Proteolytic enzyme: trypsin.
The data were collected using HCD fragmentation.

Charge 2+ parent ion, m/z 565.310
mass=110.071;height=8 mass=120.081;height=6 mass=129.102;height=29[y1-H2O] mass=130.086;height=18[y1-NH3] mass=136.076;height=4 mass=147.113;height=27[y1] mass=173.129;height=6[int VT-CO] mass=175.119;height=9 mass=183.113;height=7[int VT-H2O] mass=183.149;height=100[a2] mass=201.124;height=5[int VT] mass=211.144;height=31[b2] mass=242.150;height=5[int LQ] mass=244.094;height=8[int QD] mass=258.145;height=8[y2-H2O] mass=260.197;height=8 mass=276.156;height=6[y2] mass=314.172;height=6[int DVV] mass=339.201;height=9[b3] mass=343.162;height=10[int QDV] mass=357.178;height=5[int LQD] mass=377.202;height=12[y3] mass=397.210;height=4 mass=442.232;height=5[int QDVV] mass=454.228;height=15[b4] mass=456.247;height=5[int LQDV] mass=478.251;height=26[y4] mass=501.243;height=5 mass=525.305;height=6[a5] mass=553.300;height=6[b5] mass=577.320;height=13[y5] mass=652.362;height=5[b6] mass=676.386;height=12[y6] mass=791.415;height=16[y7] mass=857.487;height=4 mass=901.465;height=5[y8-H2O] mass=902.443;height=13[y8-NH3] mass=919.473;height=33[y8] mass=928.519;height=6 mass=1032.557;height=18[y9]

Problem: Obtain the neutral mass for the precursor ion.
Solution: (m/z − 1.00728) × 2 = 1128.605 Da.

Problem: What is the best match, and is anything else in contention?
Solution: PLQDVVTTEK (0.99)

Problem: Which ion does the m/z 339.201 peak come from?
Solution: m/z 339.201, ion b3, the first 3 residues (PLQ), charge 1+.

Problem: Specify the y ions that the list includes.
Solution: y1, y2, y3, y4, y5, y6, y7, y8 and y9.

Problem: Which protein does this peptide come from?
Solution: Obscurin (OBSCN, Q5VST9), residues 2171 to 2180.

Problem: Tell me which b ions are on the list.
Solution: b2, b3, b4, b5 and b6.